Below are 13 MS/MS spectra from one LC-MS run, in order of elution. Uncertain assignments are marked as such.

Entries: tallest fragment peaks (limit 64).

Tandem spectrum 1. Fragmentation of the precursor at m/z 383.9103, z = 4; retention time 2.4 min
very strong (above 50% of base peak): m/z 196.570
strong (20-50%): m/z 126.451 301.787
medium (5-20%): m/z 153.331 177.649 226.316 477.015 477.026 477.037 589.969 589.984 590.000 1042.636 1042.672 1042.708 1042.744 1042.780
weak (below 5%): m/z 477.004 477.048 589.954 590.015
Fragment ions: no assignments
Candidates: none found
Precursor neutral mass: 1531.612 Da

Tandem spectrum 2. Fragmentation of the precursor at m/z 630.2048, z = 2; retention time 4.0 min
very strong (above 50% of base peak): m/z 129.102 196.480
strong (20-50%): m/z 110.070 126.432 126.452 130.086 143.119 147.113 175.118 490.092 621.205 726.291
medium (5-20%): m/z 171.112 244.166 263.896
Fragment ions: no assignments
Candidates: not identified
Precursor neutral mass: 1258.395 Da

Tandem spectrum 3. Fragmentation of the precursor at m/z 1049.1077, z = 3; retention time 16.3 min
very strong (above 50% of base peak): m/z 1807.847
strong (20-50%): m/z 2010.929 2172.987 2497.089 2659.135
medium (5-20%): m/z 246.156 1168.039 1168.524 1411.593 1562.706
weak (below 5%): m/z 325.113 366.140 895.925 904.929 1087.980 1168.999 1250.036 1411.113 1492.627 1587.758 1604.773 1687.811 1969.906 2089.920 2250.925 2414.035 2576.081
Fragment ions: no assignments
Candidates: unassigned
Precursor neutral mass: 3144.301 Da

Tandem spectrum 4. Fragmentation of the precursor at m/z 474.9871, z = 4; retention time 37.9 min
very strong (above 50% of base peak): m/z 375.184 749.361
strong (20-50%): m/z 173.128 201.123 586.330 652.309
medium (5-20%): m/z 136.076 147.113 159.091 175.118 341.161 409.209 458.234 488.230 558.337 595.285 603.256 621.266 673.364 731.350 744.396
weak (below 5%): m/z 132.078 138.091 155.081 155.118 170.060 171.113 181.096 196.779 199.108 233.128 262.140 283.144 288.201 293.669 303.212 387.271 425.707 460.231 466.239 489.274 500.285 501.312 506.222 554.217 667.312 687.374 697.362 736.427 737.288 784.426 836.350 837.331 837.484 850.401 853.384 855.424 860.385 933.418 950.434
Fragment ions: y(1) (147.113), y(2) (303.212), y(4) (489.274), y(5) (586.330), y(5)^2+ (293.669), y(6) (687.374), y(7) (784.426), b(7) (853.384), b(8) (950.434), b(13)-H2O^2+ (731.350), Imm-Y (136.076), Imm-W (159.091)
Candidates:
* WLSDHDVPYPTPADRK (good)
Share of listed intensity explained: 15%
Precursor neutral mass: 1895.919 Da
Another precursor seems to contribute: IKFYQADGNVLR/3 at m/z 475.26, with y(1) (175.118), y(2) (288.201), y(3) (387.271), y(4) (501.312), y(5) (558.337), y(6) (673.364), y(7) (744.396)

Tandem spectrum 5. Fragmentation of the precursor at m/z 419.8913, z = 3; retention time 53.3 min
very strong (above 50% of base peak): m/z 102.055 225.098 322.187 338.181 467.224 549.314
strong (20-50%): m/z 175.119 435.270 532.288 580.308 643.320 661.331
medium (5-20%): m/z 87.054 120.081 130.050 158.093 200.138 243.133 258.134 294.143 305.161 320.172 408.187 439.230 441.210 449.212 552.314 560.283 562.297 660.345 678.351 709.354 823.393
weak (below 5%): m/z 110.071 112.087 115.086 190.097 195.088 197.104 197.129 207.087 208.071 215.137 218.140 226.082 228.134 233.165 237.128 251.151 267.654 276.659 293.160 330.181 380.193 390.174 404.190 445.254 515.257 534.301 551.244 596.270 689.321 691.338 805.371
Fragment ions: no assignments
Candidates: no reliable match
Precursor neutral mass: 1256.652 Da

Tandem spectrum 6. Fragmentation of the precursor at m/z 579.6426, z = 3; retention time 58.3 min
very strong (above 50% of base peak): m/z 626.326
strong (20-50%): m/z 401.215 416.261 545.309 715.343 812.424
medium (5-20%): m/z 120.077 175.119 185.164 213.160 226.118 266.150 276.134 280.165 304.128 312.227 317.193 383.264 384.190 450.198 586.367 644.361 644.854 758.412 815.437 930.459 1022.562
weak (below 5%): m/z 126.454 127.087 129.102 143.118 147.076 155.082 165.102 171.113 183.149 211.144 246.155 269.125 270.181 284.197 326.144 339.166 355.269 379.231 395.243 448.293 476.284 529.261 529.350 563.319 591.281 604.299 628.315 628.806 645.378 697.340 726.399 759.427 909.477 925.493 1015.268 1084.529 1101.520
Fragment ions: no assignments
Candidates: not identified
Precursor neutral mass: 1735.906 Da
Part of the spectrum fits: SSFQPPAPISVPQPER/3 at m/z 579.64, with y(1) (175.119), y(3) (401.215), b(4) (450.198), y(5) (626.326), b(7) (715.343), y(7) (812.424), y(9) (1022.562)

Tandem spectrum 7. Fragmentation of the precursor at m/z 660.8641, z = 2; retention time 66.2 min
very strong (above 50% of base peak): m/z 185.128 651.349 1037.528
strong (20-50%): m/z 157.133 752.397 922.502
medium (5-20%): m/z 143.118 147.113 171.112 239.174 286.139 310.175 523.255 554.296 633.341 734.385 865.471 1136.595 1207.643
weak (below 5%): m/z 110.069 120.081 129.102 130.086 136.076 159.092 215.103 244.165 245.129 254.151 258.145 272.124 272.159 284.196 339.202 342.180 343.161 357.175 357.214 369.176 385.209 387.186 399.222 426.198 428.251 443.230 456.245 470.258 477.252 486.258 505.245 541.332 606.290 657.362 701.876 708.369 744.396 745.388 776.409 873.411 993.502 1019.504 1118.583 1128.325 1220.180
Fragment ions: no assignments
Candidates: unassigned
Precursor neutral mass: 1319.714 Da
Part of the spectrum fits: IAVNGITPPFYK/2 at m/z 660.37, with y(1) (147.113), b(2) (185.128), b(3) (284.196), y(2) (310.175), y(4) (554.296), y(5) (651.349), y(6) (752.397), y(8) (922.502)

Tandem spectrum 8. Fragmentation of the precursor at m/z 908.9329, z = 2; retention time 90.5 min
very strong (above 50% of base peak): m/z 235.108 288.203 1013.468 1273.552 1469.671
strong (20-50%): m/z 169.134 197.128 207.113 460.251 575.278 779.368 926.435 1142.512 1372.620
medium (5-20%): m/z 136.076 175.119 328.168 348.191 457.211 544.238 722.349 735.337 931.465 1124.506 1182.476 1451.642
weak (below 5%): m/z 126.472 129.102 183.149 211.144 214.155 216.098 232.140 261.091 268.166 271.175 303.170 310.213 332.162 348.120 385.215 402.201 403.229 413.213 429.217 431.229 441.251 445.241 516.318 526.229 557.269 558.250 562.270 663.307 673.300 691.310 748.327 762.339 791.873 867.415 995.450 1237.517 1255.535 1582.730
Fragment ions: no assignments
Candidates: none found
Precursor neutral mass: 1815.851 Da

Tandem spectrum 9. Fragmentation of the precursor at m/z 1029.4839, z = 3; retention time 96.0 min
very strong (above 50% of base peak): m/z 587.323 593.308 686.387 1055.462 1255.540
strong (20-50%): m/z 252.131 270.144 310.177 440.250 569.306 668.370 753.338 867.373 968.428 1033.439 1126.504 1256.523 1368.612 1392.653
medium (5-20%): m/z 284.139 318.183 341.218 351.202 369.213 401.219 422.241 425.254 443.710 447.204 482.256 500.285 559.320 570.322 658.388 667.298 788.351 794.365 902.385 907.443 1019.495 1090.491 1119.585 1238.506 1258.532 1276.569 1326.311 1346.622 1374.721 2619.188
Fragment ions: no assignments
Candidates: unidentified
Precursor neutral mass: 3085.430 Da

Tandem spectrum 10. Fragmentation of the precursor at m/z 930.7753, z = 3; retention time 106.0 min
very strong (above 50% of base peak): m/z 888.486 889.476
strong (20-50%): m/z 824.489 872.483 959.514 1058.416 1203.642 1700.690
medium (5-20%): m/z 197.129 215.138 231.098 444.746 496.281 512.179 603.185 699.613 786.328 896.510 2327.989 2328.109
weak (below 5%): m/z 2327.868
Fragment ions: no assignments
Candidates: unidentified
Precursor neutral mass: 2789.304 Da

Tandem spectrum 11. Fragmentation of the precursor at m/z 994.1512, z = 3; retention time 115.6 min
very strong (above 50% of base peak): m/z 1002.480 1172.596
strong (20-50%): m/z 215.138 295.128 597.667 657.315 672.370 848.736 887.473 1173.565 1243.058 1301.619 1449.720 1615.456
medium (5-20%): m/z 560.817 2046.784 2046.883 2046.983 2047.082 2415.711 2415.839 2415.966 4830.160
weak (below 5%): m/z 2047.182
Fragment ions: no assignments
Candidates: no peptide assigned
Precursor neutral mass: 2979.432 Da

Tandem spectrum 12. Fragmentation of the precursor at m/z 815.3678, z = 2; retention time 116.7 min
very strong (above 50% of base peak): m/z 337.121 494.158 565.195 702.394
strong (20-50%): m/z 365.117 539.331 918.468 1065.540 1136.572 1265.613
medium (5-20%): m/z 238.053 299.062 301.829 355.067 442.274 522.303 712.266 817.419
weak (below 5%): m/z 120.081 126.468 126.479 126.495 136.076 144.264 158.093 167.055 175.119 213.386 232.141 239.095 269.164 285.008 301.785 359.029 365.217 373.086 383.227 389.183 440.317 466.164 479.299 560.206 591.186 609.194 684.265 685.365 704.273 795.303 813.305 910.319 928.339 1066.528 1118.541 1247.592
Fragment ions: no assignments
Candidates: unassigned
Precursor neutral mass: 1628.721 Da

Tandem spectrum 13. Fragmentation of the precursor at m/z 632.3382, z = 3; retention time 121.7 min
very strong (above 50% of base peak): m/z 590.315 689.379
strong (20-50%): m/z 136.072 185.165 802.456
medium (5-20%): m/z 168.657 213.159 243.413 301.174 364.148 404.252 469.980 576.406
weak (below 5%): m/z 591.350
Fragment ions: no assignments
Candidates: no reliable match
Precursor neutral mass: 1893.993 Da

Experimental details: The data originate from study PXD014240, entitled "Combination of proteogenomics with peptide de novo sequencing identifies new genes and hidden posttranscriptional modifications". The sample originates from Sordaria macrospora. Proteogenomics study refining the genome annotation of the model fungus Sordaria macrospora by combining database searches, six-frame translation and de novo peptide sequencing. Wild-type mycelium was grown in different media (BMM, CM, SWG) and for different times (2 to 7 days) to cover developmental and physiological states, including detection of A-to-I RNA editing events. Conditions of this sample: strain: R19027 (wild type); genotype: wild type; genome: PRJNA391581; material: mycelium; time: 7 days; medium: BMM liquid medium; method: trypsin digestion, pH 8. Protease: trypsin.